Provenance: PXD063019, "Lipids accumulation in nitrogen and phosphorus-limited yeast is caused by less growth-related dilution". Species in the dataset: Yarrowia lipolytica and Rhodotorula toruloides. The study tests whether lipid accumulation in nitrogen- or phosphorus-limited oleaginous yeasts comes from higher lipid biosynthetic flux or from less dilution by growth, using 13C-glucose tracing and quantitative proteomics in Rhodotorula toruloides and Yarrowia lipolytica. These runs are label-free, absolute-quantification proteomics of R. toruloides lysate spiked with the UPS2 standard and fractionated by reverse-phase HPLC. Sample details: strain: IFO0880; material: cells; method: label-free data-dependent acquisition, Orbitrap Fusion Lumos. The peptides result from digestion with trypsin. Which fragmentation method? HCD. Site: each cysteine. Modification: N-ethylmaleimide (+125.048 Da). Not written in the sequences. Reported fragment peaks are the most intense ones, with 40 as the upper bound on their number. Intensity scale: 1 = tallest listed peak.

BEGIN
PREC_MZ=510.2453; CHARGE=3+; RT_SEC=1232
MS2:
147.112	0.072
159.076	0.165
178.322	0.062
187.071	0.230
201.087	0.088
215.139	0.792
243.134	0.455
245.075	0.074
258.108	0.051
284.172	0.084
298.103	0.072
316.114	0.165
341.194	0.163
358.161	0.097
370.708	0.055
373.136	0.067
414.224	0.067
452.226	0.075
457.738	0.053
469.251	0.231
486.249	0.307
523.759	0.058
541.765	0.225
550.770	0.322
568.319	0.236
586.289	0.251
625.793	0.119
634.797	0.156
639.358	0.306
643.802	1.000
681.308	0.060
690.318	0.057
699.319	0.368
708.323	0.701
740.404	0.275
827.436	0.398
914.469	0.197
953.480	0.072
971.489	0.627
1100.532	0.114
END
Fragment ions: y1 +K at 147.112, y2 +H at 284.172, y3 +G at 341.194, y4 +Q at 469.251, y5 +V at 568.319, y6 +A at 639.358, y7 +T at 740.404, y7++ at 370.708, y8 +S at 827.436, y8++ at 414.224, y9 +S at 914.469, y9++ at 457.738, y10 +G at 971.489, y10++ at 486.249, y11 +E at 1100.532, y11++ at 550.770, y12++ +A at 586.289, y13++ +D at 643.802, y14++ +E at 708.323, b2 +IE at 243.134, b3 +D at 358.161, y4-NH3 at 452.226, y10-H2O at 953.480, y11-H2O++ at 541.765, y13-H2O++ at 634.797, y14-H2O++ at 699.319, a2 at 215.139, int. DA-CO at 159.076, int. DA at 187.071, int. AE at 201.087, int. ED at 245.075, int. AEG at 258.108, int. EDA-H2O at 298.103, int. EDA at 316.114, int. DAEG at 373.136
Putative IDs: {"IEDAEGSSTAVQGHK": 0.99}
Mods: none | Elemental formula: C62H101N19O26 | Precursor error: -1.6 ppm | Explained intensity: 96% | Backbone bonds with an ion: 14 of 14 | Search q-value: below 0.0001 | Organism: Rhodotorula toruloides